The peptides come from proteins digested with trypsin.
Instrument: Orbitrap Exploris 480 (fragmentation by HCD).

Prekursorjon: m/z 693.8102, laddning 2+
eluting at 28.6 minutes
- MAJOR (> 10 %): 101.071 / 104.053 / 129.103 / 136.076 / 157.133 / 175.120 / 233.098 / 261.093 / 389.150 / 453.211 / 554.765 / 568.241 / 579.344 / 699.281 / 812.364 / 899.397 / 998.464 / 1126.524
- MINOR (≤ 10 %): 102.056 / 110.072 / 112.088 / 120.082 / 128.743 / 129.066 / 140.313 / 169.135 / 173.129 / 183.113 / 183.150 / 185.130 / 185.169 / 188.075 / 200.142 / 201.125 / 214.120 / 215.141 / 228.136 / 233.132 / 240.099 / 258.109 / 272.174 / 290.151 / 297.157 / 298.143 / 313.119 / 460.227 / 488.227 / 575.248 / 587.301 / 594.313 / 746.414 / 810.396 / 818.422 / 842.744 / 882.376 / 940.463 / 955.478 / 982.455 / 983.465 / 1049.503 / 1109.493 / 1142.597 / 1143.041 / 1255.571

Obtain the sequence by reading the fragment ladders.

Precursor m/z 693.8102, charge 2+, neutral mass 1385.606 Da.

Reading the y ions from the C-terminus, with water plus a proton (19.018) as the start:
y1 175.120: +156.102 = R
y2 290.151: +115.031 = D
y3 453.211: +163.060 = Y
y4 568.241: +115.030 = D
y5 699.281: +131.040 = M
y6 812.364: +113.083 = L/I
y7 899.397: +87.033 = S
y8 998.464: +99.067 = V
y9 1126.524: +128.060 = Q
y10 1255.571: +129.047 = E
The gap from the last y ion to the whole peptide (MH+) is 131.04, which corresponds to M

b series | from N-terminus | start H+ (1.007):
b2 261.093: +260.086 = tentatively E + M, order unknown
b3 389.150: +128.057 = Q
b4 488.227: +99.077 = V
b5 575.248: +87.021 = S

Match = MEQVSIMDYDR, mass (calc.) = 1385.596 Da. Note that the steps do not separate L from I.

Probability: 0.99
Fragment annotation:
- imm(Q), 101.071
- imm(E), 102.056
- imm(M), 104.053
- imm(R-NH3), 112.088
- imm(Y), 136.076
- internal SI-CO, 173.129
- y1, 175.120
- internal SI-H2O, 183.113
- internal QV-CO, 200.142
- internal SI, 201.125
- internal QV, 228.136
- a2, 233.098
- internal EQ-H2O, 240.099
- internal EQ, 258.109
- b2, 261.093
- y2, 290.151
- b3, 389.150
- y3, 453.211
- a4, 460.227
- b4, 488.227
- y9-H2O(2+), 554.765
- y4, 568.241
- b5, 575.248
- y5, 699.281
- y6, 812.364
- y7-NH3, 882.376
- y7, 899.397
- y8, 998.464
- y9-NH3, 1109.493
- y9, 1126.524
- y10, 1255.571